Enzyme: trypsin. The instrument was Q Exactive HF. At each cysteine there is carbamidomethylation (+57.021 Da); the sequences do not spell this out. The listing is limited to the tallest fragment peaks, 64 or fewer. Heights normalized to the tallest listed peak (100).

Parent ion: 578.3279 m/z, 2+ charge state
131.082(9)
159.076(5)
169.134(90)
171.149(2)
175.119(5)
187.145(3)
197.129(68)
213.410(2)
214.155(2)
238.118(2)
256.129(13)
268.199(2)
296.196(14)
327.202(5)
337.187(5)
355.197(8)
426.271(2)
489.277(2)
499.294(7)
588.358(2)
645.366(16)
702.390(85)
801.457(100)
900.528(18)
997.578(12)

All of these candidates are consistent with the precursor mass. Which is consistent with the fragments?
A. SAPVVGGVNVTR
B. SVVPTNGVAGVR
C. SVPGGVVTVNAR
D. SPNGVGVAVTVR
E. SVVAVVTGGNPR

SAPVVGGVNVTR, option A.

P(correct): 99%
Assigned peaks:
801.457,y8
169.134,internal-PV-28
702.390,y7
197.129,internal-PV
900.528,y9
645.366,y6
296.196,internal-PVV
256.129,b3
997.578,y10
131.082,a2
355.197,b4
499.294,y10(2+)
327.202,a4
159.076,b2
175.119,y1
337.187,b4-18
489.277,y4
238.118,b3-18